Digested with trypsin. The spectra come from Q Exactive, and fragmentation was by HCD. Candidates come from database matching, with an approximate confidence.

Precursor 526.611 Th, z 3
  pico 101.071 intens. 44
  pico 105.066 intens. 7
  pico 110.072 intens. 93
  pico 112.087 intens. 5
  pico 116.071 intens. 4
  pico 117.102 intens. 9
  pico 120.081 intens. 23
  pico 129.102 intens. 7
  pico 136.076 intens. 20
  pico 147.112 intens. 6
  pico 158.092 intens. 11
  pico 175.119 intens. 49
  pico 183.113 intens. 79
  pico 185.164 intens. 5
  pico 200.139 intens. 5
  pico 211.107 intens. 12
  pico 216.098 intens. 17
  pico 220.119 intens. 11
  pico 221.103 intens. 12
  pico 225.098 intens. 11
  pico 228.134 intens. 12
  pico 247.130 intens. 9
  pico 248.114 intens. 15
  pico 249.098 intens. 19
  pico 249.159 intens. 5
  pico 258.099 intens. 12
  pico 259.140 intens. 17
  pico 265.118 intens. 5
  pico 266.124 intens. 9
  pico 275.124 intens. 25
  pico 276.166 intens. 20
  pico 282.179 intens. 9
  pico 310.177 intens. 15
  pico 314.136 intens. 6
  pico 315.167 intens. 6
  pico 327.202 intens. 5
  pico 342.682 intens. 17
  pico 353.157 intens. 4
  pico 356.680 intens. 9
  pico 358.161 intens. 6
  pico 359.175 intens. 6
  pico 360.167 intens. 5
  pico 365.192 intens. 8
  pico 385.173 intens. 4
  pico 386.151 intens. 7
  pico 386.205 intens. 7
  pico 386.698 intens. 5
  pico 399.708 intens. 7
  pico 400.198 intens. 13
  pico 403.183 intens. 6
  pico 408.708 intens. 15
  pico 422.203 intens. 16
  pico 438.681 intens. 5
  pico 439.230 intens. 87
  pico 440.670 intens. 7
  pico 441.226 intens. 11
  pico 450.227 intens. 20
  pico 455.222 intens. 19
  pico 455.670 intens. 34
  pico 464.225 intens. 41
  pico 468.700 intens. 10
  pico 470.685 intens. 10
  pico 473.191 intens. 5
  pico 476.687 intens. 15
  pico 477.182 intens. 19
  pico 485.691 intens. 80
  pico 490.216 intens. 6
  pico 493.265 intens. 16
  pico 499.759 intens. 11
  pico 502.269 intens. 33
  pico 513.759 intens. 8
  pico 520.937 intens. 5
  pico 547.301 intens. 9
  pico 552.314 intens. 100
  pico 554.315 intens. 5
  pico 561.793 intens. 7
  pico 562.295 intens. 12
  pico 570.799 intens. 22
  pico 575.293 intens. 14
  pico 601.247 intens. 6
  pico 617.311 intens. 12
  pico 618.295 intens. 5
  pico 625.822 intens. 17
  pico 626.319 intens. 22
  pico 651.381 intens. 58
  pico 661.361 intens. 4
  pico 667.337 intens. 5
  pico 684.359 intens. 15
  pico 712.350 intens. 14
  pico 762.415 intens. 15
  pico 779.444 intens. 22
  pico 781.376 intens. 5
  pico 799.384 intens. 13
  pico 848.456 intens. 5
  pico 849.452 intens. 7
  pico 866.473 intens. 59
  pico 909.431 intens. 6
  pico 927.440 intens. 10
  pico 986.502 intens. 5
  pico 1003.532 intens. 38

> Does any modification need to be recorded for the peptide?
Yes, it has cyclisation to pyroglutamate on the N-terminus.

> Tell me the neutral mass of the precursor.
From (m/z − 1.00728) × 3 we get 1576.811 Da.

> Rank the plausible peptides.
(-17.03)-QVVQHHSQVIYTR (very strong, 99%)

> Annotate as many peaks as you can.
y4+ 552.314, imm H 110.072, y3+ 439.230, a2+ 183.113, y7+ 866.473, y5+ 651.381, y1+ 175.119, imm Q 101.071, b8++ 464.225, y8+ 1003.532, y8++ 502.269, internal HH 275.124, y9++ 570.799, y6+ 779.444, y10-NH3++ 626.319, y2+ 276.166, imm Y 136.076, b8-H2O++ 455.222, internal SQ 216.098, y2-NH3+ 259.140, y10-H2O++ 625.822, y8-H2O++ 493.265, y3-NH3+ 422.203, y6-NH3+ 762.415, y11++ 684.359, b3+ 310.177, b5+ 575.293, b6+ 712.350, b7++ 400.198, b7+ 799.384, internal VQ 228.134, b2+ 211.107, internal HS 225.098, y3++ 220.119, y1-NH3+ 158.092, b8+ 927.440, internal HH-CO 247.130, a5+ 547.301, internal QH 266.124, a3+ 282.179, b6++ 356.680, b9++ 513.759, internal VQH 365.192, b10-NH3++ 561.793, y7-NH3+ 849.452, internal SQV 315.167, b8-H2O+ 909.431, internal QHH 403.183, internal QHHS 490.216, internal VVQ 327.202, y7-H2O+ 848.456, y8-NH3+ 986.502, b7-H2O+ 781.376, imm R-NH3 112.087, internal VQ-CO 200.139, internal YT 265.118, precursor-NH3+++ 520.937, internal HSQ 353.157

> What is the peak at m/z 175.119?
The peak at m/z 175.119 is y1+: the last residue (R), charge 1+.

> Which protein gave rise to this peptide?
Small ribosomal subunit protein eS25 (RpS25, P48588), residues 98 to 110.

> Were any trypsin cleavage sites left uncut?
The peptide contains none.